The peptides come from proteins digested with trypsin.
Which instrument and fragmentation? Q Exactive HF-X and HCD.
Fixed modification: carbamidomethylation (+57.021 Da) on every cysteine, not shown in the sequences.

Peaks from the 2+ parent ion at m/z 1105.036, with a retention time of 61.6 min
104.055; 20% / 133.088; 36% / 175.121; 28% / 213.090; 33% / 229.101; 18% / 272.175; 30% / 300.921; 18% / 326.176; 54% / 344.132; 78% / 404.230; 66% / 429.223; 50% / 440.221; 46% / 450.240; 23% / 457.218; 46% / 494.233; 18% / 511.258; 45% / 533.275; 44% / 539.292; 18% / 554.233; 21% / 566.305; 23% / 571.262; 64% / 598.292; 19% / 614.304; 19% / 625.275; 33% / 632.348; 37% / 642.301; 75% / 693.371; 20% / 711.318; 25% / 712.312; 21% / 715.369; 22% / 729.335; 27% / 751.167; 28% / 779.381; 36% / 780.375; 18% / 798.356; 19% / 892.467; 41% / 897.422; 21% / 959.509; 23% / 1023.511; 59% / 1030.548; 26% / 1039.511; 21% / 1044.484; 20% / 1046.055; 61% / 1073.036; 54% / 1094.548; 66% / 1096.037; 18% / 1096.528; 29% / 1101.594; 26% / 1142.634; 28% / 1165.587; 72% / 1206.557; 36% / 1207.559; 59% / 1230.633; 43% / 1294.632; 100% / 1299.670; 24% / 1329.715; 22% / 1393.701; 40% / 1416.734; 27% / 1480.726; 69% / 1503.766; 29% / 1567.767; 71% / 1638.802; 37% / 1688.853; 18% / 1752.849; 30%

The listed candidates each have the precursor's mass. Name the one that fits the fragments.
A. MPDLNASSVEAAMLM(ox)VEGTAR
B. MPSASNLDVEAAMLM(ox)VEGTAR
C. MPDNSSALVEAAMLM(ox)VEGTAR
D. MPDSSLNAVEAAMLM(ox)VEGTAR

It's A: MPDLNASSVEAAMLM(ox)VEGTAR.

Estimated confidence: 99%
Peak labels: 175.121 [y_1], 404.230 [y_4], 533.275 [y_5], 632.348 [y_6], 779.381 [y_7], 892.467 [y_8], 1023.511 [y_9], 1094.548 [y_10], 1165.587 [y_11], 1294.632 [y_12], 1393.701 [y_13], 1480.726 [y_14], 1567.767 [y_15], 1638.802 [y_16], 1752.849 [y_17], 1039.511 [y_20 2+], 229.101 [b_2], 344.132 [b_3], 457.218 [b_4], 571.262 [b_5], 642.301 [b_6], 729.335 [b_7], 1044.484 [b_10], 959.509 [y_9-CH4SO], 1030.548 [y_10-CH4SO], 1101.594 [y_11-CH4SO], 1230.633 [y_12-CH4SO], 1416.734 [y_14-CH4SO], 1503.766 [y_15-CH4SO], 1688.853 [y_17-CH4SO], 554.233 [b_5-NH3], 625.275 [b_6-NH3], 711.318 [b_7-H2O], 712.312 [b_7-NH3], 798.356 [b_8-H2O], 897.422 [b_9-H2O], 429.223 [a_4], 614.304 [a_6], 1073.036 [precursor-CH4SO 2+], 1096.037 [precursor-H2O 2+], 1096.528 [precursor-NH3 2+], 213.090 [int(PD)], 326.176 [int(PDL)], 440.221 [int(PDLN)], 511.258 [int(PDLNA)], 598.292 [int(PDLNAS)], 104.055 [imm. M]